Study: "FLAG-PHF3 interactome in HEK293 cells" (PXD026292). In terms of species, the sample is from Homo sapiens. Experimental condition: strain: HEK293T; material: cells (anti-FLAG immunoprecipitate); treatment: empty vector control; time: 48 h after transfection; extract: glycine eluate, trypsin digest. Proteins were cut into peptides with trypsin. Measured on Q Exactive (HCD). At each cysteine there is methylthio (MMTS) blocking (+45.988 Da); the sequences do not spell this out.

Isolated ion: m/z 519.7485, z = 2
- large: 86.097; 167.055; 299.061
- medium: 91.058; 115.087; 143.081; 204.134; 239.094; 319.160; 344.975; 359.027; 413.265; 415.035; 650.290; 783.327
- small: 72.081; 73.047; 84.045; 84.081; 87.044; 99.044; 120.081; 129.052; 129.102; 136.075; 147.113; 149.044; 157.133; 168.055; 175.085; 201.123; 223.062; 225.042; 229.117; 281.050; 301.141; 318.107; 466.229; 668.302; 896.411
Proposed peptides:
- AAIDW[+15.9949]FDGK - highly likely, 90%
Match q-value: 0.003; Neutral mass: 1037.482 Da; Order not fixed by the main ion series: none
Explained peaks: {"y1": 147.11, "y2": 204.13, "y3": 319.16, "y4": 466.23, "y5": 668.30, "y6": 783.33, "y7": 896.41, "b2": 143.08, "y1-H2O": 129.10, "y5-H2O": 650.29, "a2": 115.09, "imm(K-NH3)": 84.08, "imm(L/I)": 86.10, "imm(F)": 120.08}